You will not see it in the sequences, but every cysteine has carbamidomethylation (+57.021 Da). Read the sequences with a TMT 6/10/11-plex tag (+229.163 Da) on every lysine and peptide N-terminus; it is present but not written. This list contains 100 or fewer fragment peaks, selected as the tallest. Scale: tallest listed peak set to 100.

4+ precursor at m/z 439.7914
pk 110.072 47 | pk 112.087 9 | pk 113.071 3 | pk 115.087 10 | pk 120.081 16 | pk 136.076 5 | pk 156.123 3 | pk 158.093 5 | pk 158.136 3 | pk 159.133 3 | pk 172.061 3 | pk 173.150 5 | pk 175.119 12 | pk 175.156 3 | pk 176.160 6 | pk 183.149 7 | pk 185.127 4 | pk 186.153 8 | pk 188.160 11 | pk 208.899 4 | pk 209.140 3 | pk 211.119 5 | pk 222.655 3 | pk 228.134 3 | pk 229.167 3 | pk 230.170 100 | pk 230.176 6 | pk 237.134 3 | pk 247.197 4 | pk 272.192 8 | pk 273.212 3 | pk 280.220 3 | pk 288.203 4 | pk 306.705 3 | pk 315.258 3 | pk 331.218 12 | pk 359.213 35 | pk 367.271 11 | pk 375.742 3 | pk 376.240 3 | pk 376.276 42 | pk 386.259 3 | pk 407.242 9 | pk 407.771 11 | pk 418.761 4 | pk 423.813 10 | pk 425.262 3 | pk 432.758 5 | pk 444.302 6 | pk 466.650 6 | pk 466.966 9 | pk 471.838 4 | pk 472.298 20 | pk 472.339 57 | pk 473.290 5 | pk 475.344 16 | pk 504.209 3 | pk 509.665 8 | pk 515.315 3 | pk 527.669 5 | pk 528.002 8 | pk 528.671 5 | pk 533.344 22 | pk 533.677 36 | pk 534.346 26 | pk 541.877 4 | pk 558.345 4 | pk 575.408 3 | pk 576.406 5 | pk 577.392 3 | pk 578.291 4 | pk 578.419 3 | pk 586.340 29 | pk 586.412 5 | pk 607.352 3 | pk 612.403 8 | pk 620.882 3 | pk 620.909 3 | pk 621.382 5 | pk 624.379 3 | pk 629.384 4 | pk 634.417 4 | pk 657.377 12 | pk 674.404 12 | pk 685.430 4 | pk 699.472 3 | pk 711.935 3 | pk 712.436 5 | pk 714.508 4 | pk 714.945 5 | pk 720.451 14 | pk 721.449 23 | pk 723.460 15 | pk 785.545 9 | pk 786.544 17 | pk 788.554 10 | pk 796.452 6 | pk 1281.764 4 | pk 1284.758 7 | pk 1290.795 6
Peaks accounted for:
ion	m/z
y1+	376.276
y2++	367.271
y3++	423.813
y4++	472.339
y8++	699.472
y8+++	466.650
b1+	359.213
b2+	472.298
b3+	586.340
b4+	657.377
b5++	407.242
y5-NH3++	541.877
y6-NH3++	577.392
y7-NH3++	634.417
b5-NH3+	796.452
a1+	331.218
a2+	444.302
a3+	558.345
a4+	629.384
R-NH3 immonium	112.087
whole tag	230.170
Best candidate: EINARPIKK
P(correct): 0.99
Modified residues: only the fixed ones
Theoretical neutral mass: 1755.1339 Da
Mass error: +1.5 ppm
Intensity explained: 40%
Protein match: pre-rRNA 2'-O-ribose RNA methyltransferase FTSJ3 (FTSJ3, Q8IY81)
Location: 733-741
Organism: Homo sapiens
Measured neutral mass: 1755.136 Da

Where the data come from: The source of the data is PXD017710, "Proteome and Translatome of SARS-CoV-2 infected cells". Derived from Homo sapiens. Conditions of this sample: run type: fraction series; material: cells; fraction: 7. The protein sample was treated with trypsin for digestion. The spectra come from Q Exactive HF, and fragmentation was by HCD.